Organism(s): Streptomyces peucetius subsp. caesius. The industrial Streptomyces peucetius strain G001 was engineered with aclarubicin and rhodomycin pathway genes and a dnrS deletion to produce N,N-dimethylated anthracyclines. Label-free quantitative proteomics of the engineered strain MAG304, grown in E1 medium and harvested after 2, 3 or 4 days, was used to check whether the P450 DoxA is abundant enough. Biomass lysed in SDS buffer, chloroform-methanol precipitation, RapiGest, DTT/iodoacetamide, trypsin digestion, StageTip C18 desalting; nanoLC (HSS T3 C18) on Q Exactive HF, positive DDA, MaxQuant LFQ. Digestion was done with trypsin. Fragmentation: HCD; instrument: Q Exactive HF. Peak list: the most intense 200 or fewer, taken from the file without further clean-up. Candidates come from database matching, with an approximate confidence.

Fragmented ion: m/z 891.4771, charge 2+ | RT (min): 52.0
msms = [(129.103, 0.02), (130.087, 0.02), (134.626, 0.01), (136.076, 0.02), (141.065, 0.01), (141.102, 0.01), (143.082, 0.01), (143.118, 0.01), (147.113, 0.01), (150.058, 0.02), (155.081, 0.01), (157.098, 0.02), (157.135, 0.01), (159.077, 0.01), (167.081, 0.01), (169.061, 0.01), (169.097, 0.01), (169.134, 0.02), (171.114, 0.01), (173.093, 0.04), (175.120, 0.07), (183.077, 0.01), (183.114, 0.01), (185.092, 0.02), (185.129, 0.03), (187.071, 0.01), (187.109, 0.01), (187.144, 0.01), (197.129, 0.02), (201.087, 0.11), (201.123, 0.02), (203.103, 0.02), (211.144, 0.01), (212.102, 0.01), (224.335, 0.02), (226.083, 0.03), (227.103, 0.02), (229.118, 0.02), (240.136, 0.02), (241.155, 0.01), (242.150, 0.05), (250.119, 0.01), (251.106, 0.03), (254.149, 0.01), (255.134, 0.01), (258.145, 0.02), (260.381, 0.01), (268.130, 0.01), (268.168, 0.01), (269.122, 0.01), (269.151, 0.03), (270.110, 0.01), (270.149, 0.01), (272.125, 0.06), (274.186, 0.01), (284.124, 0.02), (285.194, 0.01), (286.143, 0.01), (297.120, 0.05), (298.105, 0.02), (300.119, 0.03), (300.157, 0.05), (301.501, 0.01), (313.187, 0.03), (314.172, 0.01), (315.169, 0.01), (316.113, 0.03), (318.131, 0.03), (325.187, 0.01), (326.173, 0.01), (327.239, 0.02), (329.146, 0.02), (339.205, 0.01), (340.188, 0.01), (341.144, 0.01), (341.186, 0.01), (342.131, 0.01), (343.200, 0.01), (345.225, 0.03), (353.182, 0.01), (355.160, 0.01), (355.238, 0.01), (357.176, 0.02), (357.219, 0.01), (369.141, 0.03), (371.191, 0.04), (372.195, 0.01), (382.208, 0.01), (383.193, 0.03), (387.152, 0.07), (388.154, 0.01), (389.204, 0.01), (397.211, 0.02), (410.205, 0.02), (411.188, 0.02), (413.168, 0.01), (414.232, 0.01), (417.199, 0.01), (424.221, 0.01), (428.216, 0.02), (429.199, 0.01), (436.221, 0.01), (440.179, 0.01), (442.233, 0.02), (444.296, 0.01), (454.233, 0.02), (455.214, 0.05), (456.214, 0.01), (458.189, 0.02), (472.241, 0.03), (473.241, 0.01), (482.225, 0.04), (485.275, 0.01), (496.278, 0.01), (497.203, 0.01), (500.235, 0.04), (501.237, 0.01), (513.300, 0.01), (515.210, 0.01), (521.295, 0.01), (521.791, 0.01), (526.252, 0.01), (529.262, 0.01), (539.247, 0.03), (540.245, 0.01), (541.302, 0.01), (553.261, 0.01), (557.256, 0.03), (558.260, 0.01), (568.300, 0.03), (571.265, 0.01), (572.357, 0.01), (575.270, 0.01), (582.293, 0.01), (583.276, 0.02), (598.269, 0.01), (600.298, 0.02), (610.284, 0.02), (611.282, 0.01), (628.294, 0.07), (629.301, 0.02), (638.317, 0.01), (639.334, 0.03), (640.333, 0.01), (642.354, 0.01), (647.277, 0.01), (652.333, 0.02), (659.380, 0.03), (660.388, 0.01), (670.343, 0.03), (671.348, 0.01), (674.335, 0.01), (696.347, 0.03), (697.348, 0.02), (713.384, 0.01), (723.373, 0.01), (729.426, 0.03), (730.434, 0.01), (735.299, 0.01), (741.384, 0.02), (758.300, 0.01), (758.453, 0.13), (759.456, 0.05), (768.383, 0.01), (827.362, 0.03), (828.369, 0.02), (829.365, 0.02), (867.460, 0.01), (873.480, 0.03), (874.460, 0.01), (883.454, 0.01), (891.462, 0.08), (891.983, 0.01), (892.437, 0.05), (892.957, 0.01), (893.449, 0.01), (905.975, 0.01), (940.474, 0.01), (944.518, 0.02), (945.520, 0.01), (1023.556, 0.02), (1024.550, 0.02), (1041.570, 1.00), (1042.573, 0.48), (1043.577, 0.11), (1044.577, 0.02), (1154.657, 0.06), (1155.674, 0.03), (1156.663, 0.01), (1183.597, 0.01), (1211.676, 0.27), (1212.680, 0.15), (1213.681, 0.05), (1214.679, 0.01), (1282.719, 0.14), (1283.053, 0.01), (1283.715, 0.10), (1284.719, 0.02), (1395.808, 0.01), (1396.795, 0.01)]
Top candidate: AEADLAGLPADVSQVAVR [almost certain]
Formula: C76H128N22O27 | Calculated monoisotopic mass: 1780.9319 Da | Precursor error: +4.3 ppm | Cleavages seen: 16 of 17 | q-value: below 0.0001 | Observed mass: 1780.940 Da | Residues the ladder does not order: A1-E2
Marked peaks: int. PA-CO at 141.102, int. GL-CO at 143.118, int. LA-CO at 157.135, int. AD-CO at 159.077, int. PA at 169.097, int. GL at 171.114, a2+ at 173.093, y1+ at 175.120, b2-H2O+ at 183.077, int. LA at 185.129, int. AD at 187.071, int. VS at 187.109, b2+ at 201.087, int. DL-CO at 201.123, int. LP at 211.144, int. DL at 229.118, int. LAG at 242.150, int. GLP at 268.168, b3+ at 272.125, y2+ at 274.186, int. PAD at 284.124, int. ADV at 286.143, int. EAD-H2O at 298.105, int. ADL at 300.157, int. VSQ at 315.169, int. EAD at 316.113, int. AGLP at 339.205, y3+ at 345.225, int. DLAG at 357.176, b4-H2O+ at 369.141, int. ADLA at 371.191, int. ADLA isotope at 372.195, int. PADV at 383.193, b4+ at 387.152, b4+ isotope at 388.154, int. LPAD at 397.211, int. EADL at 429.199, y4+ at 444.296, a5+ at 472.241, a5+ isotope at 473.241, b5-H2O+ at 482.225, b5+ at 500.235, b5+ isotope at 501.237, y10++ at 521.295, b6-H2O+ at 553.261, y5+ at 572.357, a7+ at 600.298, b7-H2O+ at 610.284, b7+ at 628.294, b7+ isotope at 629.301, y6-NH3+ at 642.354, y6+ at 659.380, y6+ isotope at 660.388, a8+ at 713.384, b8-H2O+ at 723.373, b8+ at 741.384, y7+ at 758.453, y7+ isotope at 759.456, y8+ at 873.480, y9+ at 944.518, y9+ isotope at 945.520, y10-H2O+ at 1023.556, y10-NH3+ at 1024.550, y10+ at 1041.570, y10+ isotope at 1042.573, y10+ 2nd isotope at 1043.577, y10+ 3rd isotope at 1044.577, y11+ at 1154.657, y12+ at 1211.676, y12+ isotope at 1212.680, y12+ 2nd isotope at 1213.681, y12+ 3rd isotope at 1214.679, y13+ at 1282.719, y13+ isotope at 1283.715, y13+ 2nd isotope at 1284.719, y14+ at 1395.808